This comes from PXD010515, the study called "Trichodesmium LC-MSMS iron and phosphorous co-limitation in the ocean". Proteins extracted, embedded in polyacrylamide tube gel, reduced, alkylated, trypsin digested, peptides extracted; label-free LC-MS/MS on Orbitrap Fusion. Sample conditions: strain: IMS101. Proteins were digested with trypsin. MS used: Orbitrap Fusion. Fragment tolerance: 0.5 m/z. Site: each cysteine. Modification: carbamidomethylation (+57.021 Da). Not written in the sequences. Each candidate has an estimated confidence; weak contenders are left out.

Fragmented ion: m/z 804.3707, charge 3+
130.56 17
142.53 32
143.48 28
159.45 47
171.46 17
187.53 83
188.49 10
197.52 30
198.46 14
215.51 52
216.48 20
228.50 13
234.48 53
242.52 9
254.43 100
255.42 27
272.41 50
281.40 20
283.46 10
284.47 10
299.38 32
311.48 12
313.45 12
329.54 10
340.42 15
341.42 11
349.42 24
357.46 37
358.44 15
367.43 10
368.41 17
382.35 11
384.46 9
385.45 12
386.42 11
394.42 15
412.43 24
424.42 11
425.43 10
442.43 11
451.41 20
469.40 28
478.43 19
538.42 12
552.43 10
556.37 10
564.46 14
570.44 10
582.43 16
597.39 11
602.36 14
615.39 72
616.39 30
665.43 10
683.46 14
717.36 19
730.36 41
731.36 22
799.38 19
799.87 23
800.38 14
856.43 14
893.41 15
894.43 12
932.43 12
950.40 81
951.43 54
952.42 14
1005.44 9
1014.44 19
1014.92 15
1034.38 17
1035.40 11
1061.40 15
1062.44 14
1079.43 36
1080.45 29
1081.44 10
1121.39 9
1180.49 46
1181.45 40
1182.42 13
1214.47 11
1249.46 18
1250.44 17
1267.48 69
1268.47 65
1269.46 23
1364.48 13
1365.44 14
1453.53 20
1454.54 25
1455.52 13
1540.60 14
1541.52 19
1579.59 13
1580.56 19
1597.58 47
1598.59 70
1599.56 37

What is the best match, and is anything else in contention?
ITGLGGTTIGSWSTEGYDHEDSK
Match confidence: 0.99
Runners-up: n/a

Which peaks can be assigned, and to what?
immonium W: 159.45
b3: 272.41
b4: 385.45
b5: 442.43
y4: 478.43
b7-H2O: 582.43
y5-H2O: 597.39
y5: 615.39
b8-H2O: 683.46
y6: 730.36
y14²⁺: 799.38
y7: 893.41
y8-H2O: 932.43
y8: 950.40
y8 iso1: 951.43
y9: 1079.43
y9 iso1: 1080.45
y10: 1180.49
y10 iso1: 1181.45
y11: 1267.48
y11 iso1: 1268.47
y12: 1453.53
y13: 1540.60
y14: 1597.58

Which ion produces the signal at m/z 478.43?
Ion: y4. m/z: 478.43. Corresponds to the last 4 residues (EDSK), charge 1+.

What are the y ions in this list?
y4, y5, y6, y7, y8, y9, y10, y11, y12, y13 and y14.